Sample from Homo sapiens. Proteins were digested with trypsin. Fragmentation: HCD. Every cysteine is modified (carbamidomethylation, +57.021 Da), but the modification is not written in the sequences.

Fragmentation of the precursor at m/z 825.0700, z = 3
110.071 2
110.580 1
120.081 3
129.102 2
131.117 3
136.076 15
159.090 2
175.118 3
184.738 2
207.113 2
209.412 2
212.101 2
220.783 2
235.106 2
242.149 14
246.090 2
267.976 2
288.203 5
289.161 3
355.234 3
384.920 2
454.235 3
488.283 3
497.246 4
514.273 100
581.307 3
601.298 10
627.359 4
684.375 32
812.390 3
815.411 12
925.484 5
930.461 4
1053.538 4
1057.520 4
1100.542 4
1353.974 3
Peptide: FPAVGEPNIQQYAQNMGLPQNR at M+1 (confidence 65%) or FPAVGEPNIQQ(+0.98)YAQNMGLPQNR (confidence 15%) or FPAVGEPNIQQYAQN(+0.98)MGLPQNR (confidence 10%) or other (confidence 10%)
Organism: Homo sapiens
Ion assignments (top candidate):
Imm-F 120.081
Imm-Y 136.076
y1 175.118
int YA-CO 207.113
int PN 212.101
int YA 235.106
int IQ 242.149
int NM 246.090
y2 289.161
y4-NH3 497.246
y4 514.273
int PNIQQ 581.307
b6 601.298
y5 627.359
y6 684.375
b8 812.390
y7 815.411
b9 925.484
b10 1053.538
y9 1057.520